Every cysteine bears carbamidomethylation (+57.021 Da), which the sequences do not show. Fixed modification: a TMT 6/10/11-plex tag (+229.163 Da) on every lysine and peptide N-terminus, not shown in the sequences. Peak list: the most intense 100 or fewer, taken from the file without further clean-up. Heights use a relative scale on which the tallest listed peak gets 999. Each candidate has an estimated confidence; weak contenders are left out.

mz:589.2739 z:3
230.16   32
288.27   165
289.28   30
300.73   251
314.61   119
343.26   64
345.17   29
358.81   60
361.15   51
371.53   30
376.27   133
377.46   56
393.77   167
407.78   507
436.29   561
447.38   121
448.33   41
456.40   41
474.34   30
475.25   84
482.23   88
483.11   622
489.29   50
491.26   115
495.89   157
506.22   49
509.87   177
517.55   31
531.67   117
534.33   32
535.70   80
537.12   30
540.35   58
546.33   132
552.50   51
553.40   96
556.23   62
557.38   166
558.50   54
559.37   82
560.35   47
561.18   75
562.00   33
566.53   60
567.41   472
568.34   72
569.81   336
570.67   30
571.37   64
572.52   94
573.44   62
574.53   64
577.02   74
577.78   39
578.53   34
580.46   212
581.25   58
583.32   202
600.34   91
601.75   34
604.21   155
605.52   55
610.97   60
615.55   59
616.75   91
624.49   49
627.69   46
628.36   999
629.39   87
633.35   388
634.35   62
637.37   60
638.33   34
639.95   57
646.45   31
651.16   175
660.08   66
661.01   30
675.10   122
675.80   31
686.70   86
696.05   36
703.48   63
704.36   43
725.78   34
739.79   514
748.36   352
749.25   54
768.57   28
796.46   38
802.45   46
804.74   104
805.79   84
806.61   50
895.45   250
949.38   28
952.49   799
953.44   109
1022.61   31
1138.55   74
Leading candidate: TCHWGFDSANWR [0.99]
Modifications: only the fixed ones
Matched intensity: 50%
Cleavages seen: 9 of 11
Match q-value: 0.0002
Protein: Ski oncogene (SKI, P12755)
Position in protein: 271-282
Neutral mass: 1764.800 Da
Order not shown by the fragments: T1-C2, W11-R12
Marked peaks: [(314.61, "b3²⁺"), (343.26, "y2-H2O"), (361.15, "y2"), (407.78, "b4²⁺"), (436.29, "b5²⁺"), (475.25, "y3"), (491.26, "b2"), (509.87, "b6²⁺"), (546.33, "y4"), (567.41, "b7²⁺"), (569.81, "y9²⁺"), (583.32, "precursor-H2O³⁺"), (600.34, "a3"), (628.36, "b3"), (629.39, "b3 isotope"), (633.35, "y5"), (634.35, "y5 isotope"), (646.45, "b9²⁺"), (703.48, "b10²⁺"), (748.36, "y6"), (749.25, "y6 isotope"), (895.45, "y7"), (952.49, "y8"), (953.44, "y8 isotope"), (1138.55, "y9")]

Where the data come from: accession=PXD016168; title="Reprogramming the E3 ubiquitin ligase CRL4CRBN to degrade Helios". The material is from Homo sapiens. Recorded for this sample: run type: fraction series; strain: Jurkat; material: cells; health: T-cell acute lymphoblastic leukemia cell line; time: 4 hours; tmt channels: vehicle (DMSO) x3, ALV1 1 µM, ALV2 1 µM; fraction: 9. Cleavage enzyme: trypsin. Instrument: Orbitrap Fusion Lumos; fragmentation: CID. Low-resolution MS/MS; allow 0.5 m/z on fragment masses.